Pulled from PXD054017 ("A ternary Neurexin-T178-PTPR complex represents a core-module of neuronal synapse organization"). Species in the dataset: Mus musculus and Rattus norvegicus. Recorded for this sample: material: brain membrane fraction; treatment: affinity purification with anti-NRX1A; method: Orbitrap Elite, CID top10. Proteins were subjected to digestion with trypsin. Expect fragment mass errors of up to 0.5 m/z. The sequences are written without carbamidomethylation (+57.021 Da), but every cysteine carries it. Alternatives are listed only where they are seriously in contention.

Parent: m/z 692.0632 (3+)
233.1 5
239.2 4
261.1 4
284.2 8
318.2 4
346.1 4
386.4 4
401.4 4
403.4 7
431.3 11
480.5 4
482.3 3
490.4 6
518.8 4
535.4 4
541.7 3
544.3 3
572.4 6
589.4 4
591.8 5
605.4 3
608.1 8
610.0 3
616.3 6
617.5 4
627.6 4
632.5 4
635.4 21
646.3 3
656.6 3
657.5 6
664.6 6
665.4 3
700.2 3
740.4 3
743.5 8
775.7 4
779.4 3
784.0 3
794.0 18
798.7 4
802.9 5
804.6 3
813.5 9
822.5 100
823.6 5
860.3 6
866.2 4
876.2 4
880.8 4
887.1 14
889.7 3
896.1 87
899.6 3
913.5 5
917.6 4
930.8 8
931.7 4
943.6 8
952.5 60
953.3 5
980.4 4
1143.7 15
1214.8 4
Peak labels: 657.5 y5 | 804.6 y6 | 917.6 y7 | 1143.7 y9 | 1214.8 y10 | 608.1 y10++ | 664.6 y11++ | 743.5 y13++ | 794.0 y14++ | 822.5 y15++ | 896.1 y16++ | 952.5 y17++ | 635.4 y17+++ | 284.2 b3 | 431.3 b4 | 589.4 b6 | 899.6 y7-H2O | 813.5 y15-H2O++ | 887.1 y16-H2O++ | 943.6 y17-H2O++
Peptide call: AVLFGTSALAPELFIHIFK
Confidence: high
Modifications: none
Molecular formula: C102H156N22O24
Calculated mass: 2073.1663 Da
Error: +0.7 ppm
Explained intensity: 68%
Bonds covered: 11 of 18
Measured neutral mass: 2073.168 Da
Residues whose order the peaks leave open: A1-V2, S7-A8, P11-E12, I15-K19